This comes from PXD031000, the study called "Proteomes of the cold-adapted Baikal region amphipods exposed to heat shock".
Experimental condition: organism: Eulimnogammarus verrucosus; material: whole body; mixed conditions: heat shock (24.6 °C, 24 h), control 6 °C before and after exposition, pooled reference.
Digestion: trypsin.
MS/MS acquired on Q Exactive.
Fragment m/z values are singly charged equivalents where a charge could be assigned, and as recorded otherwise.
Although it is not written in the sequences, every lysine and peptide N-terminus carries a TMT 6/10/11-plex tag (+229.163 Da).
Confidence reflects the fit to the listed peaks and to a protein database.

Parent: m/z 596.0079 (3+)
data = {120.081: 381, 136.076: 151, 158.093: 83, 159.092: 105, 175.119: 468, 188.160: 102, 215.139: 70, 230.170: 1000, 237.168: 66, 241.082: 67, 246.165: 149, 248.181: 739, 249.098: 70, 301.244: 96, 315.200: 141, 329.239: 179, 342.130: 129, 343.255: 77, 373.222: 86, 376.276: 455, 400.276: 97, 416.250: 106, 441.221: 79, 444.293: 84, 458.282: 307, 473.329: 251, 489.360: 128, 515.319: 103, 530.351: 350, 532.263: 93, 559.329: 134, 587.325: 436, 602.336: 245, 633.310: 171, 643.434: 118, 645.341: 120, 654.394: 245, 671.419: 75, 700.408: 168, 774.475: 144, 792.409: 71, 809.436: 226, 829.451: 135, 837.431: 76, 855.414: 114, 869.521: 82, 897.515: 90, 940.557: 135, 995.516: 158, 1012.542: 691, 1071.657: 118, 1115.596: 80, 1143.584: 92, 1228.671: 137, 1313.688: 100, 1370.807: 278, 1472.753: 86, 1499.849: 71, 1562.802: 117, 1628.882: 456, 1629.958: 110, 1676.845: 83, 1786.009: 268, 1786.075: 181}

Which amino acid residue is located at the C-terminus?
K = lysine.

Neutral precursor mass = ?
1785.002 Da = 3 × (m/z − 1.00728).

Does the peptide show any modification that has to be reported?
No, nothing to report.

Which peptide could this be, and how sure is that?
  WVRPEDMLGPK (prob. 99%)

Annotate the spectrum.
159.092 immonium W, 230.170 cleaved tag, 237.168 y2++, 342.130 internal PED, 376.276 y1+, 416.250 b1+, 473.329 y2+, 515.319 b2+, 530.351 y3+, 643.434 y4+, 654.394 b3-NH3+, 671.419 b3+, 774.475 y5+, 869.521 a5+, 897.515 b5+, 995.516 b6-NH3+, 1012.542 b6+, 1115.596 y8+, 1143.584 b7+, 1313.688 b9+, 1786.009 parent+

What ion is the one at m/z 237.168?
Ion: y2++. m/z: 237.168. Corresponds to the last 2 residues (PK), charge 2+.

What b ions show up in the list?
b1, b2, b3, b5, b6, b7 and b9.

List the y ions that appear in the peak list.
y1, y2, y3, y4, y5 and y8.